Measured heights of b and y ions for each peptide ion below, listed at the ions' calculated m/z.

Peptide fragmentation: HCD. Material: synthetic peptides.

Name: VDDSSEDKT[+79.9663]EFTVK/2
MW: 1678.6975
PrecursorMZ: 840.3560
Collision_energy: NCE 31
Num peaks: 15
147.113 999 y1
215.103 290 b2
246.181 579 y2
330.130 360 b3
347.229 889 y3
417.162 200 b4
494.297 450 y4
623.340 320 y5
675.795 589 y11^2+
733.308 659 y12^2+
748.263 230 b7
790.822 490 y13^2+
876.358 260 b8
1047.476 250 y8
1186.415 200 b10

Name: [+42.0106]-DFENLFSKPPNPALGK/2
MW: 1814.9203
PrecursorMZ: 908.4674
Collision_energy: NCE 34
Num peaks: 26
147.113 100 y1
204.134 240 y2
305.113 380 b2
317.218 170 y3
388.255 30 y4
397.232 10 y8^2+
434.156 500 b3
485.308 290 y5
548.199 400 b4
578.330 10 y11^2+
599.351 50 y6
634.872 20 y12^2+
661.283 330 b5
691.893 20 y13^2+
696.404 100 y7
756.414 10 y14^2+
793.457 999 y8
808.351 40 b6
829.949 30 y15^2+
895.383 10 b7
921.552 100 y9
1008.584 180 y10
1155.652 180 y11
1268.736 40 y12
1331.627 20 b11
1382.779 30 y13

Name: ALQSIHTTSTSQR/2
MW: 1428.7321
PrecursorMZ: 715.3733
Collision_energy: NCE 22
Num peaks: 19
175.119 60 y1
185.128 30 b2
313.187 70 b3
400.219 130 b4
459.225 70 y8^2+
513.303 90 b5
559.283 120 y10^2+
578.289 50 y5
623.313 390 y11^2+
650.362 180 b6
679.337 250 y6
679.855 40 y12^2+
751.410 150 b7
780.385 340 y7
852.457 50 b8
917.444 999 y8
1030.528 120 y9
1117.560 190 y10
1255.628 50 b12

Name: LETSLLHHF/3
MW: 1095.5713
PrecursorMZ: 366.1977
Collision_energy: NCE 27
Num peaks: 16
166.086 250 y1
220.606 30 y3^2+
243.134 270 b2
277.148 70 y4^2+
303.145 999 y2
333.690 140 y5^2+
344.182 20 b3
377.206 280 y6^2+
427.730 410 y7^2+
431.214 50 b4
440.204 729 y3
492.251 100 y8^2+
553.288 659 y4
666.372 450 y5
753.404 559 y6
854.452 50 y7

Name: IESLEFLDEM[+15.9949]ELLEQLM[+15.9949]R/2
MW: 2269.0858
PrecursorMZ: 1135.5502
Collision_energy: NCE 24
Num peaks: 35
175.119 260 y1
243.134 200 b2
322.154 360 y2
330.166 350 b3
435.238 460 y3
443.250 130 b4
563.297 789 y4
572.293 360 b5
692.340 999 y5
719.361 430 b6
776.373 20 y12^2+
805.424 699 y6
832.445 270 b7
849.907 70 y13^2+
914.429 60 y14^2+
918.508 270 y7
947.472 190 b8
970.971 70 y15^2+
1014.487 100 y16^2+
1047.550 240 y8
1076.515 110 b9
1079.008 30 y17^2+
1194.586 260 y9
1223.550 90 b10
1323.628 270 y10
1352.593 140 b11
1438.655 789 y11
1465.677 180 b12
1551.739 400 y12
1578.761 120 b13
1698.808 360 y13
1707.803 80 b14
1827.850 120 y14
1835.862 30 b15
1948.946 30 b16

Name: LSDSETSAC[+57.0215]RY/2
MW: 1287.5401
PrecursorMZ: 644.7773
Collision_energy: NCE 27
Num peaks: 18
182.081 480 y1
201.123 400 b2
316.150 190 b3
338.182 110 y2
403.182 120 b4
487.206 30 y8^2+
498.213 270 y3
532.225 120 b5
544.719 20 y9^2+
569.250 300 y4
588.235 60 y10^2+
633.273 60 b6
656.282 709 y5
757.330 999 y6
886.372 340 y7
973.404 390 y8
1088.431 569 y9
1175.463 420 y10

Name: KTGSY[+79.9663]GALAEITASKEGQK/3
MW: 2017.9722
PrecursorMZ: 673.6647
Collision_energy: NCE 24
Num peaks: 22
147.113 160 y1
230.150 140 b2
424.727 170 y8^2+
465.210 90 b9^2+
481.269 290 y9^2+
529.731 380 b10^2+
545.791 110 y10^2+
589.330 110 y5
636.797 390 b12^2+
676.362 450 y6
745.292 100 b7
747.400 300 y7
844.401 160 b16^2+
848.447 999 y8
858.376 340 b8
895.422 899 y17^2+
929.413 340 b9
936.941 370 b18^2+
945.946 869 y18^2+
961.531 150 y9
1058.455 729 b10
1171.539 150 b11

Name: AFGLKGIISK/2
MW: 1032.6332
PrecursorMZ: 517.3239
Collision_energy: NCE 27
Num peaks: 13
147.113 60 y1
219.113 20 b2
234.145 50 y2
276.134 20 b3
347.229 20 y3
408.271 50 y8^2+
481.805 40 y9^2+
517.334 999 y5
645.429 20 y6
687.419 30 b7
800.503 30 b8
815.535 70 y8
887.535 20 b9

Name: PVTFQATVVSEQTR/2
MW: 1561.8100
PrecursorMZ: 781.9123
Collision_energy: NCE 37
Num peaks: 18
175.119 220 y1
197.128 789 b2
276.167 60 y2
298.176 609 b3
404.225 200 y3
445.245 80 b4
533.268 70 y4
573.303 60 b5
620.300 360 y5
644.340 40 b6
719.368 480 y6
818.437 340 y7
919.484 699 y8
990.521 999 y9
1118.580 559 y10
1265.648 450 y11
1366.696 569 y12
1465.765 70 y13

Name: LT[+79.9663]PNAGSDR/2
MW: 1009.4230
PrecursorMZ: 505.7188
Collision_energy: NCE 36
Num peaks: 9
175.119 270 y1
290.146 30 y2
295.105 100 b2
358.670 250 y7^2+
377.178 70 y3
434.199 370 y4
505.237 559 y5
619.279 899 y6
716.332 999 y7